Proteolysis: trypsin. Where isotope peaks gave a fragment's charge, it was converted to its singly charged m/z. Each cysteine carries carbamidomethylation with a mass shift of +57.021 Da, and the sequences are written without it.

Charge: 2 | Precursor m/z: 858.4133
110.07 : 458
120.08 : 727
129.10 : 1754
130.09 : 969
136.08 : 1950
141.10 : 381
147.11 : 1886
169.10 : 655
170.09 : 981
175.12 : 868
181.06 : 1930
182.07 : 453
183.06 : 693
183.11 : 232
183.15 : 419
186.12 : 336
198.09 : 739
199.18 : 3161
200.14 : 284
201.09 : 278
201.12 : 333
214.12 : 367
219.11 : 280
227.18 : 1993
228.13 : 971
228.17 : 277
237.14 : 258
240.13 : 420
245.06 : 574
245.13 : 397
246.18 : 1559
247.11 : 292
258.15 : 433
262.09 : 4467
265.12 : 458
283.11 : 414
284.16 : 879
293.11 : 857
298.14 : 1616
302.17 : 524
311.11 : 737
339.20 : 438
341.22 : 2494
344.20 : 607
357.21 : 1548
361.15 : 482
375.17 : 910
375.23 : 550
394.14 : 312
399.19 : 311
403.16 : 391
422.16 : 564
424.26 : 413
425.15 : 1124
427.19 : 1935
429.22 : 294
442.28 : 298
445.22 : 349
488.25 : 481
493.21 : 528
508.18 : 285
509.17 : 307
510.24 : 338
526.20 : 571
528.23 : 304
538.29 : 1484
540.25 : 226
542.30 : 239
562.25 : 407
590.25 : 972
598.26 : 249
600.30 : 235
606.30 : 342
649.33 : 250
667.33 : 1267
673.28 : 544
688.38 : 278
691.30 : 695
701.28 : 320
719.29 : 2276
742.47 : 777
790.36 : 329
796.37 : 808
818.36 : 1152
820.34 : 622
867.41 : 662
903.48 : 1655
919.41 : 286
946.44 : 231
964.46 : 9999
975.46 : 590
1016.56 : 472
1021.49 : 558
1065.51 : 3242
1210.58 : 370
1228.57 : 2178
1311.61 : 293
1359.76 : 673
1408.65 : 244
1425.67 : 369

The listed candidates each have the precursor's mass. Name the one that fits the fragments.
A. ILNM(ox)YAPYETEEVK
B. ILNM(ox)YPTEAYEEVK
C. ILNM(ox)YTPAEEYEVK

ILNM(ox)YTPAEEYEVK, labeled C.

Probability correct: 99%
Identified fragments:
y8: 964.46
internal NM(ox): 262.09
y9: 1065.51
a2: 199.18
b3: 341.22
internal PAEEYE: 719.29
y10: 1228.57
b2: 227.18
Imm-Y: 136.08
internal PAEE: 427.19
y1: 147.11
y1-H2O: 129.10
internal PAE: 298.14
y2: 246.18
y3-H2O: 357.21
y4: 538.29
y5: 667.33
internal NM(ox)Y: 425.15
internal PAEEY: 590.25
internal LN: 228.13
y1-NH3: 130.09
internal LNM(ox): 375.17
internal EY: 293.11
y6: 796.37
internal M(ox)Y: 311.11
y7: 867.41
internal PA: 169.10
internal NM(ox)YT: 526.20
internal EEY: 422.16
y3: 375.23
b4: 488.25
internal YT: 265.12
internal M(ox)Y-CO: 283.11
b4-CH4SO: 424.26
internal PA-CO: 141.10
internal TPAE: 399.19
y11-CH4SO: 1311.61
internal YT-H2O: 247.11
internal LN-CO: 200.14
internal AE: 201.09
y2-H2O: 228.17
y5-H2O: 649.33
y8-H2O: 946.44